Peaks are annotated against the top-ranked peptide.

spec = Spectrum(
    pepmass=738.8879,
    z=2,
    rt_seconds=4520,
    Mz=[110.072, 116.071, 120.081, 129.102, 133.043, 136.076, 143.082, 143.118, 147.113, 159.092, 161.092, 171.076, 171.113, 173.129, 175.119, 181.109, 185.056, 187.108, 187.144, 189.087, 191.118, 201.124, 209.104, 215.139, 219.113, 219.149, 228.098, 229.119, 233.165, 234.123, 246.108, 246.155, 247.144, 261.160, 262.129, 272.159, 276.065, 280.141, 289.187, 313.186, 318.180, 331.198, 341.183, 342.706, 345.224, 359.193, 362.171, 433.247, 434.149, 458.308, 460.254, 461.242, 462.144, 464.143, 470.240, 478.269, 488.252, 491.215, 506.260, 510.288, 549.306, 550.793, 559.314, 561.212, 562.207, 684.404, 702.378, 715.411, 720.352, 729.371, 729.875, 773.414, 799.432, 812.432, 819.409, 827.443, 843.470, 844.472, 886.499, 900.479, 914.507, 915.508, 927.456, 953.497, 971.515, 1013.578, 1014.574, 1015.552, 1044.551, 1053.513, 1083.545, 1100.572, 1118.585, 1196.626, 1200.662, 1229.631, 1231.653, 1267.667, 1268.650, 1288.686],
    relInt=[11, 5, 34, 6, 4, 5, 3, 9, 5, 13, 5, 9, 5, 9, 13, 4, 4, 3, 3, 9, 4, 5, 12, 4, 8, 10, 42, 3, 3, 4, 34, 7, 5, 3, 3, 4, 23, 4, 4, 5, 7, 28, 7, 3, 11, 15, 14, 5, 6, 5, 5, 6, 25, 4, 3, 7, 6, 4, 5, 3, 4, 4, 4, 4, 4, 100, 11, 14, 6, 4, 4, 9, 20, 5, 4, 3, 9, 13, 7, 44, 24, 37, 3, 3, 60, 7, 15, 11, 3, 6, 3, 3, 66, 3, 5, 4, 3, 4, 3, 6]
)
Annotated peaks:
175.119 → y1 +R
246.155 → y2 +A
345.224 → y3 +V
458.308 → y4 +L
684.404 → y6 +PE
799.432 → y7 +D
900.479 → y8 +T
971.515 → y9 +A
1118.585 → y10 +F
1288.686 → y12 +GL
189.087 → b2 +ST
246.108 → b3 +G
359.193 → b4 +L
506.260 → b5 +F
953.497 → y9-H2O
1100.572 → y10-H2O
550.793 → y10-H2O 2+
171.076 → b2-H2O
228.098 → b3-H2O
341.183 → b4-H2O
488.252 → b5-H2O
161.092 → a2
331.198 → a4
478.269 → a5
143.118 → int(GL-CO)
171.113 → int(GL)
191.118 → int(FA-CO)
219.113 → int(FA)
233.165 → int(LF-CO)
261.160 → int(LF)
272.159 → int(TGL)
318.180 → int(GLF)
433.247 → int(LFAT)
120.081 → Imm-F
Best match: STGLFATDPELVAR (99%)
Mods: none | Formula: C65H105N17O22 | Monoisotopic mass: 1475.7620 Da | Mass error: -0.5 ppm | Explained intensity: 56% | Residues the ladder does not order: S1-T2, P9-E10
Further peaks fit a co-eluting peptide: C(+57.02)DWVAQGVVDAVR [z=2] - b2 276.065, y4 460.254, b3 462.144, b4 561.212, y7 715.411, y8 843.470, y9 914.507, y10 1013.578

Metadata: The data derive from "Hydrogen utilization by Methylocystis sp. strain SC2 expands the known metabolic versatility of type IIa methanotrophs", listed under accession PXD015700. This sample is of Methylocystis hydrogenophila origin. Experimental condition: strain: SC2; material: cells. Digestion: trypsin. Instrument: Q Exactive.